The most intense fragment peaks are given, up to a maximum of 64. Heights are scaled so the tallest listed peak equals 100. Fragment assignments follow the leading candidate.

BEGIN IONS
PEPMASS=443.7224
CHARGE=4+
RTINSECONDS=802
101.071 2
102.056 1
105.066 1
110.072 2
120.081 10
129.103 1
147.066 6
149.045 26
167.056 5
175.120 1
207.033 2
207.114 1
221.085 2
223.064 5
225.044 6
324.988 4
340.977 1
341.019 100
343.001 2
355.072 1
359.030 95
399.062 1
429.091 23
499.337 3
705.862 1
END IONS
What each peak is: 175.120 y1+ +R | 499.337 y4+ +PVK | 207.114 a2+ | 101.071 Imm-Q | 102.056 Imm-E | 110.072 Imm-H | 120.081 Imm-F
Assignment: FSQEEESGHEIPVKR
Match probability: 0.60
Other candidates: nothing close

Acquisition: Taxon: Saccharomyces cerevisiae. Conditions of this sample: material: mitochondria; genotype: fmp40 deletion; method: Orbitrap Exploris 480, DDA positive mode. Digestion of the proteins employed trypsin. Fragmented by HCD.